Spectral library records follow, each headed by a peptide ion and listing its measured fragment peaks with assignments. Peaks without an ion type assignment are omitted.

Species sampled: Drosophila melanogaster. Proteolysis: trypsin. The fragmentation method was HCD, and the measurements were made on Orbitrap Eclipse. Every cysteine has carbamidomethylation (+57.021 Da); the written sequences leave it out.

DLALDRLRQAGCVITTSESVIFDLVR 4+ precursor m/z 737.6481
159.113 [5] [internal SV-CO]
175.119 [8] [y1]
187.107 [7] [internal SV]
201.123 [10] [a2]
229.118 [5] [b2]
376.184 [8] [internal IFD]
387.271 [21] [y3]
502.299 [25] [y4]
649.365 [90] [y5]
685.354 [9] [b12²⁺]
734.886 [25] [b13²⁺]
762.449 [100] [y6]
791.428 [29] [b14²⁺]
832.948 [12] [b15-H2O²⁺]
841.949 [26] [b15²⁺]
861.517 [21] [y7]
892.476 [21] [b16²⁺]
926.992 [9] [b17-H2O²⁺]
927.476 [9] [b17-NH3²⁺]
935.989 [21] [b17²⁺]
948.548 [23] [y8]
1000.512 [26] [b18²⁺]
1035.022 [51] [b19-H2O²⁺]
1044.031 [25] [b19²⁺]
1044.530 [37] [b19²⁺ M+1]
1077.593 [6] [y9]
1093.562 [39] [b20²⁺]
1164.617 [8] [y10]
Probability correct: 99%